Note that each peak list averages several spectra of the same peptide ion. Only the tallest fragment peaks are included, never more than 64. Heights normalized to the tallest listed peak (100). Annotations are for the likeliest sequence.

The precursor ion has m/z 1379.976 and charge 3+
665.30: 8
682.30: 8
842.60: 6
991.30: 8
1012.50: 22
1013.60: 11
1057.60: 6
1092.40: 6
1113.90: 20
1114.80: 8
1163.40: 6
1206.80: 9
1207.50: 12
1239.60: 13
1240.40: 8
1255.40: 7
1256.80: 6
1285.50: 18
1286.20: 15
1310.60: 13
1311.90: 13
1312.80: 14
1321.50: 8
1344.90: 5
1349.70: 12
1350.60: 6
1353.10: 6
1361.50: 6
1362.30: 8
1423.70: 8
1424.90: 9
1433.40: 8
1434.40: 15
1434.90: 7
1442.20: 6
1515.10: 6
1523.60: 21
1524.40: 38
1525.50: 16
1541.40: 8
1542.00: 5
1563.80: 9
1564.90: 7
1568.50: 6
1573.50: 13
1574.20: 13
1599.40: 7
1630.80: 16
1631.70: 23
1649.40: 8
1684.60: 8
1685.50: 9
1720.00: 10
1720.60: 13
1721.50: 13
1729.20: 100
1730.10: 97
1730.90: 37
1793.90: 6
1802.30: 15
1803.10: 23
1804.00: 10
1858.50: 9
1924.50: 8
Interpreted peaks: y7 at 842.60; y9 +GL at 1012.50; y11 +NI at 1239.60; y12 +A at 1310.60; y13 +L at 1423.70; y18^2+ at 991.30; y20^2+ +NM at 1113.90; y21^2+ +V at 1163.40; y22^2+ +S at 1206.80; y24^2+ +GT at 1285.50; y25^2+ +A at 1321.50; y26^2+ +G at 1349.70; y28^2+ +QG at 1442.20; y29^2+ +Y at 1523.60; y30^2+ +V at 1573.50; y31^2+ +D at 1630.80; y33^2+ +PV at 1729.20; y34^2+ +F at 1802.30; b5 at 682.30; b9 at 1092.40; b10 +Y at 1255.40; b14 at 1568.50; b29^2+ at 1563.80; y28-18^2+ at 1433.40; y33-18^2+ at 1720.00; b5-17 at 665.30; y9 isotope at 1013.60; y11 isotope at 1240.40
Top candidate: C[Carbamidomethyl]MDQFPVDVYQGGAGTSVNMNTNEVLANIGLELMGHQK (confident, 99%)
Theoretical neutral mass: 4136.9064 Da
Backbone bonds with an ion: 18 of 37
Source protein: Aspartate ammonia-lyase (aspA, P0AC38)
Order not shown by the fragments: C1-Q4, P6-V7, Q11-G12, G15-T16, N19-M20, N21-V25, N28-I29, G30-L31, E32-K38

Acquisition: Species: Escherichia coli. Spectra were acquired by CID fragmentation. Fragment tolerance: 0.5 m/z.